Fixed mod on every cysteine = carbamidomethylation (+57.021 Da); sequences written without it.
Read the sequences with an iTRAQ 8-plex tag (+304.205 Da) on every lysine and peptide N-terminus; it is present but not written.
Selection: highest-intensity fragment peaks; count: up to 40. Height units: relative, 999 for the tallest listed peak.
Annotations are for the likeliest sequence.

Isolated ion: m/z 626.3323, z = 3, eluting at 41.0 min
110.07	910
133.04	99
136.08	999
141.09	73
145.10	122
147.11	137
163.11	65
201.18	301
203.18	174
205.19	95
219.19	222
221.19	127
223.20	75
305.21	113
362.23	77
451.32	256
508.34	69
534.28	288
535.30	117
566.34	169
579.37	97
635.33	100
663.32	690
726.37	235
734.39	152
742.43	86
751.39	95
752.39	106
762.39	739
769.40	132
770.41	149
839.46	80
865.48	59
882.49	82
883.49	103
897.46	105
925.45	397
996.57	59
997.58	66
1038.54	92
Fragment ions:
mz,ion
451.32,y1
566.34,y2
726.37,y3
839.46,y4
362.23,b1
534.28,b3
663.32,b4
762.39,b5
925.45,b6
1038.54,b7
635.33,a4
734.39,a5
897.46,a6
133.04,immonium C(cam)
136.08,immonium Y
305.21,intact tag
Best candidate: GGDEVYLLCDK
Confidence: firm
Modified residues: only the fixed ones; Precursor mass error: -5.9 ppm; Intensity explained: 57%; From protein: Nuclear factor NF-kappa-B p100 subunit (NFKB2, A0A452FBW1); Protein positions: 242-252; Observed mass: 1875.975 Da; Order not shown by the fragments: G2-D3

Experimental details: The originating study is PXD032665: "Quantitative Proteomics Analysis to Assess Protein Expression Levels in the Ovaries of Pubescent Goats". This sample is of Capra hircus origin. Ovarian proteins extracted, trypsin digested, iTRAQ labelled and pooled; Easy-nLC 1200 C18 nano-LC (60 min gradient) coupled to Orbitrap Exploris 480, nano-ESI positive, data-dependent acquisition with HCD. Sample details: strain: Anhui white goat; material: ovary; itraq mix: prepubertal and pubertal ovaries. The protease here was trypsin.